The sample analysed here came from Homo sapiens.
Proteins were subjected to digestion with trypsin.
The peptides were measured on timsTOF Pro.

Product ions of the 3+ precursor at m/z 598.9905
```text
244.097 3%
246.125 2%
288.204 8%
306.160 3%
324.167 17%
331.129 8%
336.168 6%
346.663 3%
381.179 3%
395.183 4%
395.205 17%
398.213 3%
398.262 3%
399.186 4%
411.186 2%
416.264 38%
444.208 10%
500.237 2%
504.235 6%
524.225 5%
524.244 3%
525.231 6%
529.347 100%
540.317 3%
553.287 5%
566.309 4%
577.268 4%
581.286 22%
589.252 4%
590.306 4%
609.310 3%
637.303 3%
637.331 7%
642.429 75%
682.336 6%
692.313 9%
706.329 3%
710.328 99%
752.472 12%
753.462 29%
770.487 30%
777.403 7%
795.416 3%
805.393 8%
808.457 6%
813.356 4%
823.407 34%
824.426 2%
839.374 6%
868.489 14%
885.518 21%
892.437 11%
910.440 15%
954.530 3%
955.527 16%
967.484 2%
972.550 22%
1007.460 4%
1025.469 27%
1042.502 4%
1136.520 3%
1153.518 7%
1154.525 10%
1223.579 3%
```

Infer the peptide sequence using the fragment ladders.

Charge 3+ and m/z 598.9905 put the neutral mass of the precursor at 1793.950 Da.

For the y series, read from the C-terminus and start from water plus a proton (19.018):
y2 288.204: +269.186 = maybe L/I + R; order not shown
y3 416.264: +128.060 = Q
y4 529.347: +113.083 = L/I
y5 642.429: +113.082 = L/I
y6 770.487: +128.058 = Q
y7 885.518: +115.031 = D
y8 972.550: +87.032 = S
Delta mass, final y ion to intact peptide (MH+): 822.41 = a gap that this step does not resolve

b series | from N-terminus | start H+ (1.007):
b? 324.167: +323.160 = a gap that this step does not resolve
b? 395.205: +71.038 = A
b? 581.286: +186.081 = W
b? 710.328: +129.042 = E
b? 823.407: +113.079 = L/I
b? 910.440: +87.033 = S
b? 1025.469: +115.029 = D
b? 1153.518: +128.049 = Q

Combined: [323.160]AWELSDQLLQ[269.186]. These steps give only the mass of each gap. L = Leu or Ile.

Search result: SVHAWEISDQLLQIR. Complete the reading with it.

323.160 Da is SVH, whose residues add up to 323.159.
269.186 Da is IR, whose residues add up to 269.185.
The whole peptide comes to 1793.942 Da, against 1793.950 measured.

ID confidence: 0.99
Ions assigned: 288.204 y2, 306.160 b3-H2O, 324.167 b3, 346.663 b6-H2O 2+, 395.183 internal-HAW, 395.205 b4, 416.264 y3, 444.208 internal-ISDQ, 504.235 b9-H2O 2+, 524.225 internal-HAWE, 529.347 y4, 553.287 a5, 577.268 b10 2+, 581.286 b5, 642.429 y5, 682.336 a6, 692.313 b6-H2O, 710.328 b6, 753.462 y6-NH3, 770.487 y6, 795.416 a7, 805.393 b7-H2O, 823.407 b7, 868.489 y7-NH3, 885.518 y7, 892.437 b8-H2O, 910.440 b8, 954.530 y8-H2O, 955.527 y8-NH3, 972.550 y8, 1007.460 b9-H2O, 1025.469 b9, 1136.520 b10-NH3, 1153.518 b10